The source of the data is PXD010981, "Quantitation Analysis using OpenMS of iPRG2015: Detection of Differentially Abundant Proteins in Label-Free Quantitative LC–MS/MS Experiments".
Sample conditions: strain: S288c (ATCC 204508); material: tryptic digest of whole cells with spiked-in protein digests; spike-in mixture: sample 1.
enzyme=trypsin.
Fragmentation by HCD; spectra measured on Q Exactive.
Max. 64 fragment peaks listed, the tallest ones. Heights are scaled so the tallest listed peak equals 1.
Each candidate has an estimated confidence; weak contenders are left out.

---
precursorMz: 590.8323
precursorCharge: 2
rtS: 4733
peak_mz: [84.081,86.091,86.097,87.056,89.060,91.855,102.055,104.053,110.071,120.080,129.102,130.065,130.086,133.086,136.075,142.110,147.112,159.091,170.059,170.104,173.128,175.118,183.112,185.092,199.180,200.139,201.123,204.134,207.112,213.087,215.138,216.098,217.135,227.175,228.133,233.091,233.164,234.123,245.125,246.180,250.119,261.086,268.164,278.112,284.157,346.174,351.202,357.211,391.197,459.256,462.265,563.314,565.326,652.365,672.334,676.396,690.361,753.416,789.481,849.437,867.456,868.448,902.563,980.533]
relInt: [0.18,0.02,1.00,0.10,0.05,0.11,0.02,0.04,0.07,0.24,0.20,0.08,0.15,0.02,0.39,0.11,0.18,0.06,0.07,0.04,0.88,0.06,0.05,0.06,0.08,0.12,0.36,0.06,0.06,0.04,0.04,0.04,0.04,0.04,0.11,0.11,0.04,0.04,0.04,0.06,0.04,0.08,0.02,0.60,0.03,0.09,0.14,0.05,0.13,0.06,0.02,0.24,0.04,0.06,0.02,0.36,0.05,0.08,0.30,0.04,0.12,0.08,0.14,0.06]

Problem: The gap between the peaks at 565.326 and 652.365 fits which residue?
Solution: Subtraction gives 87.039, which matches the residue mass of serine (S) (87.032).

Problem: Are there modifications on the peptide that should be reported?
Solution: No, nothing to report.

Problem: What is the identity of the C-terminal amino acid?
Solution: Lysine (K).

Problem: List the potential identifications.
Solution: SLINTSTIFGK (prob. 0.99)

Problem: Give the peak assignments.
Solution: 84.081 (K-NH3 immonium); 86.097 (L/I immonium); 87.056 (N immonium); 120.080 (F immonium); 129.102 (y1-H2O); 130.086 (y1-NH3); 147.112 (y1); 173.128 (a2); 183.112 (b2-H2O); 199.180 (internal-LI-CO); 200.139 (internal-IN-CO); 201.123 (b2); 204.134 (y2); 215.138 (internal-TI); 216.098 (internal-NT); 227.175 (internal-LI); 228.133 (internal-IN); 351.202 (y3); 565.326 (y5); 652.365 (y6); 753.416 (y7); 849.437 (y8-H2O); 867.456 (y8); 980.533 (y9)